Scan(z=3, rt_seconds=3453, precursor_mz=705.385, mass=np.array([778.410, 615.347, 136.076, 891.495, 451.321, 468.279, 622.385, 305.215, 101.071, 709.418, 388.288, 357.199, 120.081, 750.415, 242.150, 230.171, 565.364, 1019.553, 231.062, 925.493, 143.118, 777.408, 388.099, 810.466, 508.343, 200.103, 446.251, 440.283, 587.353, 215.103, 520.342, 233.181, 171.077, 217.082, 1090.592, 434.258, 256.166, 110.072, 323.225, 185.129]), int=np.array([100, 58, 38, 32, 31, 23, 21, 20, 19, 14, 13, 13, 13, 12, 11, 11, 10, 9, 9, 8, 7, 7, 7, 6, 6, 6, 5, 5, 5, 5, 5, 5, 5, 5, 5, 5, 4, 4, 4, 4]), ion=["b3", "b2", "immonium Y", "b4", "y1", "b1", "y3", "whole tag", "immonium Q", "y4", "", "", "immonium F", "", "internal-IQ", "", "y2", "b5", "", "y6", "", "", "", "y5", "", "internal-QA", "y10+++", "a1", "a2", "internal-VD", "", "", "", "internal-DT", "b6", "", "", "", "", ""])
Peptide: (tmtpro)-YFYIQAVDTSGNK(tmtpro)
Chance of being right: 99%
Molecular formula: C85[13C]14H150N18[15N]4O28
Calculated monoisotopic mass: 2113.1341 Da
Matched intensity: 79%
Neutral mass: 2113.133 Da
Order taken from the database: none

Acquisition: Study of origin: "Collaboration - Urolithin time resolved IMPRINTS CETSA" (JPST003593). The sample comes from Homo sapiens. The sample: strain: HEK293; material: cells; fraction: 18. Proteolysis: trypsin. Acquisition details: instrument Q Exactive, fragmentation HCD.